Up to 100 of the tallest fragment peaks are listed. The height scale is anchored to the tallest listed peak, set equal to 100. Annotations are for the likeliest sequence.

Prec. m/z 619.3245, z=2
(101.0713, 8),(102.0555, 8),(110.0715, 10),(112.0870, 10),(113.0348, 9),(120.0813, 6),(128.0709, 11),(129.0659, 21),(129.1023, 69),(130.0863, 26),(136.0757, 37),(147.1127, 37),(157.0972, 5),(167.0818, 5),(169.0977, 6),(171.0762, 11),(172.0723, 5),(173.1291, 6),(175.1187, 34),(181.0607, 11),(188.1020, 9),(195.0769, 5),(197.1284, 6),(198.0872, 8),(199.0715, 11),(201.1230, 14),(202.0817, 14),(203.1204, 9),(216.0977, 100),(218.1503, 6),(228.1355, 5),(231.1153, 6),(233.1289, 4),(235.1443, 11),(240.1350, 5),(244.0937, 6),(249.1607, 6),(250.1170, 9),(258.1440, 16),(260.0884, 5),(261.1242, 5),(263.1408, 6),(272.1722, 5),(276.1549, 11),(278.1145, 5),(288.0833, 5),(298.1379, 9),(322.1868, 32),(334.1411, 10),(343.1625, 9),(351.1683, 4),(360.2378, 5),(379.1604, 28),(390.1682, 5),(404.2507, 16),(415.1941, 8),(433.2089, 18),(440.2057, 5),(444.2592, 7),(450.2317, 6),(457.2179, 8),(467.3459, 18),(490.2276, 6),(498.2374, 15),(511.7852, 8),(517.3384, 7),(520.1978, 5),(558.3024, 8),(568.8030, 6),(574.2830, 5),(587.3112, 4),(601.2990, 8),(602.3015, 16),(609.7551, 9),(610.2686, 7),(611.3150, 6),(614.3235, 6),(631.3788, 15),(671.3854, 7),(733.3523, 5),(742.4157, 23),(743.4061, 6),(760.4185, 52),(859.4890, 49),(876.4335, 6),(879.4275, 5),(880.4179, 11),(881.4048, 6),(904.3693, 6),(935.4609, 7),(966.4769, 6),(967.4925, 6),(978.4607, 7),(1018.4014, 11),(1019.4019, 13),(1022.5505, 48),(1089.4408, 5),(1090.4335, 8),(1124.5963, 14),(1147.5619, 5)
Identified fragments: y1 +K 147.11, y2 +E 276.15, y3 +K 404.25, y4 +L 517.34, y5 +N 631.38, y6 +E 760.42, y7 +V 859.49, y8 +Y 1022.55, y8 2+ 511.79, y9 2+ +N 568.80, b2 +TN 216.10, b3 +Y 379.16, y1-H2O 129.10, y1-NH3 130.09, y2-H2O 258.14, y6-H2O 742.42, b2-H2O 198.09, b2-NH3 199.07, a2 188.10, a3 351.17, int(NL) 228.14, int(YV-CO) 235.14, int(EN) 244.09, int(NY-CO) 250.12, int(YV) 263.14, int(NY) 278.11, int(VEN) 343.16, imm(E) 102.06, imm(Y) 136.08
Shortlist:
- TNYVENLKEK	firm
Chemical formula: C54H88N14O19
Explained intensity: 51%
Protein match: Outer dynein arm-docking complex subunit 4 (ODAD4, Q96NG3)
Position in protein: 497-506
Protein's organism: Homo sapiens
Precursor neutral mass: 1236.634 Da
Residues the ladder does not order: none

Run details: Species: Homo sapiens. Sample details: material: ejaculated spermatozoa. Digestion enzyme: trypsin. Ions fragmented via HCD.